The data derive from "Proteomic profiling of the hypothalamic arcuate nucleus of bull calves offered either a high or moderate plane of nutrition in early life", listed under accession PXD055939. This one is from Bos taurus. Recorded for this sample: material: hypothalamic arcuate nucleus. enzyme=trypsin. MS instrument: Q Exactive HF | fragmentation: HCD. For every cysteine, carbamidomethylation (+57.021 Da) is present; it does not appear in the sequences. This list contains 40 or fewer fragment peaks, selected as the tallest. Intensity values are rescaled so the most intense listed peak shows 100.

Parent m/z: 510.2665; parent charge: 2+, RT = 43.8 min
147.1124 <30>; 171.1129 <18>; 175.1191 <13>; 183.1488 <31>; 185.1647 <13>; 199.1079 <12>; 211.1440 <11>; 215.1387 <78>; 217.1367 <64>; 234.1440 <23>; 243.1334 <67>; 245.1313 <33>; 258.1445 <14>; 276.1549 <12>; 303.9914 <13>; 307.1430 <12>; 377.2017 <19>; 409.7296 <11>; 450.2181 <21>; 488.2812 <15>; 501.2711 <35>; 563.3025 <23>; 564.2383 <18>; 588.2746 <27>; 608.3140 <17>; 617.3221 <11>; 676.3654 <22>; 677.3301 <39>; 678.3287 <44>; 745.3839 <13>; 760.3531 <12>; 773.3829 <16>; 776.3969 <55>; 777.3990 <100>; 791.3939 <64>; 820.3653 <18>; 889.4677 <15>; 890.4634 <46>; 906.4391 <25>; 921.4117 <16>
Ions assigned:
147.11 → y1+
234.14 → y2+
450.22 → y4+
563.30 → y5+
678.33 → y6+
777.40 → y7+
906.44 → y8+
243.13 → b2+
215.14 → a2+
Candidate: LEVDITDSK - 99%
Modified residues: none
Elemental formula: C43H74N10O18
Calculated mass: 1018.5183 Da
Mass error: +0.2 ppm
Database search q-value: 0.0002
From protein: General vesicular transport factor p115 (USO1, P41541)
Residues: 894-902
Species: Bos taurus
Looks chimeric with: KVDWLTEK [z=2] - y2+ 276.15, y3+ 377.20, y5+ 676.37, y6+ 791.39, y7+ 890.46